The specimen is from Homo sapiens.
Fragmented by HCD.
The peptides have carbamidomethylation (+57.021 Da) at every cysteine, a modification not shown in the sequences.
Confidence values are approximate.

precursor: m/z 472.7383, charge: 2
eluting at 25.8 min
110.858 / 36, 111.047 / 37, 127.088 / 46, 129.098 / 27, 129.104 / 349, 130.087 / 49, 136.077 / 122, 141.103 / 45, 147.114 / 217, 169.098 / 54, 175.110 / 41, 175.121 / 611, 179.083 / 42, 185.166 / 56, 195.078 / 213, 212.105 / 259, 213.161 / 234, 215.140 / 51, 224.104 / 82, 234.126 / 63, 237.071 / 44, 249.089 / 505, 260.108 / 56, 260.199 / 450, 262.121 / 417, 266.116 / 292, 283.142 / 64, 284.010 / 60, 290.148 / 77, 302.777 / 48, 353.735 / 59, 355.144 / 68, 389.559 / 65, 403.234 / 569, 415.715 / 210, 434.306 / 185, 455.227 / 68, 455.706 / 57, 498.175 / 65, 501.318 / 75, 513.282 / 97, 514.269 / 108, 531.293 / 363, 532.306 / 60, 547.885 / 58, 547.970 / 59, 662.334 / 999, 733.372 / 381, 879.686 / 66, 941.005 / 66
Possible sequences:
  NPAMQLDR (confidence 0.99)
Chemical formula: C38H65N13O13S | Calculated monoisotopic mass: 943.4546 Da | Share of listed intensity explained: 53% | Bonds covered: 7 of 7 | Protein match: Peflin (PEF1, Q9UBV8) | Location: 235-242 | Precursor neutral mass: 943.462 Da
Fragment ions: 175.121 y1 +R; 290.148 y2 +D; 403.234 y3 +L; 531.293 y4 +Q; 662.334 y5 +M; 733.372 y6 +A; 415.715 y7++ +P; 212.105 b2 +NP; 283.142 b3 +A; 513.282 y4-H2O; 514.269 y4-NH3; 195.078 b2-NH3; 266.116 b3-NH3; 141.103 PA-CO internal; 169.098 PA internal; 260.108 MQ internal